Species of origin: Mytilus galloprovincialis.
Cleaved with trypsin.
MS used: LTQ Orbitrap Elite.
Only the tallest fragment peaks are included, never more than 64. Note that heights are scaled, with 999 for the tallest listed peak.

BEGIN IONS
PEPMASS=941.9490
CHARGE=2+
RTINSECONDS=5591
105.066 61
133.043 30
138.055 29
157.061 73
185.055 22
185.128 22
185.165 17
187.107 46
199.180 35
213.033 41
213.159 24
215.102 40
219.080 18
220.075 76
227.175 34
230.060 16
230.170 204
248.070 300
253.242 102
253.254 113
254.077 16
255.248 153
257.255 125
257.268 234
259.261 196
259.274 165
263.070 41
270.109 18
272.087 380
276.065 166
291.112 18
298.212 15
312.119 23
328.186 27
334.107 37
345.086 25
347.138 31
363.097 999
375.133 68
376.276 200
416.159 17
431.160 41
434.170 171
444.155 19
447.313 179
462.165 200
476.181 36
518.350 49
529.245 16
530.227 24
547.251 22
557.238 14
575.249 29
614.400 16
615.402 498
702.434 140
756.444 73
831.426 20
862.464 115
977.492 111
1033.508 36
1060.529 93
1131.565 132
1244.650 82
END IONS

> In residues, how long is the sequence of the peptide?
It has 15 residues.

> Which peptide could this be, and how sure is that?
SC[Carbamidomethyl]DVILAM[Oxidation]DC[Carbamidomethyl]SPAAK[TMT6plex]
ID confidence: near certain, 99%
Other possibilities: n/a

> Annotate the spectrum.
y1 = 376.276, y2 = 447.313, y3 = 518.350, y4 = 615.402, y5 = 702.434, y6 = 862.464, y7 = 977.492, b2 = 248.070, b3 = 363.097, b4 = 462.165, b5 = 575.249, y8-CH4SO = 1060.529, y9-CH4SO = 1131.565, y10-CH4SO = 1244.650, b2-H2O = 230.060, b3-H2O = 345.086, b4-H2O = 444.155, b5-H2O = 557.238, a2 = 220.075, a4 = 434.170, a5 = 547.251, LA internal = 185.128, VI-CO internal = 185.165, DV-CO internal = 187.107, IL-CO internal = 199.180, VI internal = 213.159, DV internal = 215.102, AM[Oxidation] internal = 219.080, IL internal = 227.175, M[Oxidation]D internal = 263.070, C[Carbamidomethyl]D internal = 276.065, ILA internal = 298.212, DVI internal = 328.186, AM[Oxidation]D internal = 334.107, C[Carbamidomethyl]DV internal = 375.133, C[Carbamidomethyl]SPA internal = 416.159, Imm-C(cam) = 133.043, intact tag = 230.170

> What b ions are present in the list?
b2, b3, b4 and b5.

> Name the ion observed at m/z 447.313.
The signal at m/z 447.313 is annotated y2: the last 2 residues (AK), charge 1+.

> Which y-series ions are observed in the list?
y1, y2, y3, y4, y5, y6 and y7.